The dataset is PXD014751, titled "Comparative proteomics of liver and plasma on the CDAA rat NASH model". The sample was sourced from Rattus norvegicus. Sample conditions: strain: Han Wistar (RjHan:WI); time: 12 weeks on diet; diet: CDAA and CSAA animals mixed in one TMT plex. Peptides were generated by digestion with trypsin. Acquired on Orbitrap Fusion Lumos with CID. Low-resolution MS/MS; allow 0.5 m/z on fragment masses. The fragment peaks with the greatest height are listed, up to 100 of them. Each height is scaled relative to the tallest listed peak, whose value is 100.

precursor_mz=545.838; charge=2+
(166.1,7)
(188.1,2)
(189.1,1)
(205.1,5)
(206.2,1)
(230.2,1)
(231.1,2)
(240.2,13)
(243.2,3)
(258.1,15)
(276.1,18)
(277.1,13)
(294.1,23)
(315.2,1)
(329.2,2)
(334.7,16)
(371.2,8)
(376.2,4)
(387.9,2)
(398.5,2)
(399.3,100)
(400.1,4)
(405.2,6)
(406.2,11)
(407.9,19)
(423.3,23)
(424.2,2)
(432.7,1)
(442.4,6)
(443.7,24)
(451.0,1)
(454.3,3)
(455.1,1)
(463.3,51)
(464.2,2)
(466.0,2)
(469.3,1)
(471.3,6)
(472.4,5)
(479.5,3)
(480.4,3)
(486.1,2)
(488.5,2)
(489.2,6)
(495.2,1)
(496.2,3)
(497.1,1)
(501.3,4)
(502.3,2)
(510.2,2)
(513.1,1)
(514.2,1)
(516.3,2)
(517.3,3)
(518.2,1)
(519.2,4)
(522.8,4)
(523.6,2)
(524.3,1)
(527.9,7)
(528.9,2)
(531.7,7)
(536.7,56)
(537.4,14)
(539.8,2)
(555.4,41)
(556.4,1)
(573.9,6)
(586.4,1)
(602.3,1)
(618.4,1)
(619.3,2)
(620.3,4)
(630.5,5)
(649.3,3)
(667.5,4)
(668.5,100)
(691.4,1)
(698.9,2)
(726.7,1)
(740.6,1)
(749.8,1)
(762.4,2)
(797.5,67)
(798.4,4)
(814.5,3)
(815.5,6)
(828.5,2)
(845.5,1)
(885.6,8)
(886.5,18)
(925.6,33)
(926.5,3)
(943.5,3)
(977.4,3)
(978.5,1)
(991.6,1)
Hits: {"(+229.16)-VLLLEQF": "99%"}
Mods: a TMT 6/10/11-plex tag on the N-terminus; Molecular formula: C50[13C]4H88N9[15N]O13; Monoisotopic mass: 1089.6637 Da; Backbone bonds with an ion: 6 of 6; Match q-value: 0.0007; Organism: Rattus norvegicus; Cleavage: one end was not made by the enzyme; Order not fixed by the main ion series: none
Fragment annotation:
668.5  b4
797.5  b5
536.7  precursor-H2O 2+
555.4  b3
925.6  b6
423.3  y3
294.1  y2
276.1  y2-H2O
406.2  y3-NH3
166.1  y1
405.2  y3-H2O
442.4  b2
798.4  b5 13C
519.2  y4-NH3
649.3  y5
926.5  b6 13C
329.2  b1
762.4  y6
556.4  b3 13C